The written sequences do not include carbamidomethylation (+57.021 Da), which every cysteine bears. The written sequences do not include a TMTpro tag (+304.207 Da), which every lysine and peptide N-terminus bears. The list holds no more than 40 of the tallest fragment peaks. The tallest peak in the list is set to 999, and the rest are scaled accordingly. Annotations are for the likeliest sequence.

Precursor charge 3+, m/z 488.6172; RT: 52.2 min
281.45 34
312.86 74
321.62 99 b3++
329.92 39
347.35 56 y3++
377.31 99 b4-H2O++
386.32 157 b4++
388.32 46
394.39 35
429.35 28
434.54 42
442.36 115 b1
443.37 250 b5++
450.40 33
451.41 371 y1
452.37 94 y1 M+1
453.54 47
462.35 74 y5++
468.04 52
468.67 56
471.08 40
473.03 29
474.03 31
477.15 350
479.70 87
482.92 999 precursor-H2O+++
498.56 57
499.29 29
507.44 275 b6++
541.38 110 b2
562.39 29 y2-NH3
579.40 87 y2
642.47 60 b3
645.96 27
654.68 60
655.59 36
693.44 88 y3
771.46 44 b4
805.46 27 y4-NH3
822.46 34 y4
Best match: HVTENQK [near certain, 99%]
Mods: only the fixed ones
Monoisotopic mass: 1462.8389 Da
Error: -6.2 ppm
Matched intensity: 71%
Backbone bonds with an ion: 6 of 6
Order not shown by the fragments: none

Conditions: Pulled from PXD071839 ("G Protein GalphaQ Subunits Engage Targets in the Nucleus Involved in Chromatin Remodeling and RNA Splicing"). The sample was sourced from Homo sapiens. Experimental condition: strain: HEK293A; material: cells; extract: streptavidin pulldown of biotinylated proteins; multiplexed conditions: Galphaq(Q209L)-TurboID, Galphaq(wild type)-TurboID, TurboID-CaaX control. Digestion of the proteins employed trypsin. Instrument = Orbitrap Fusion; fragmentation = CID. MS2 resolution: low (0.5 m/z tolerance).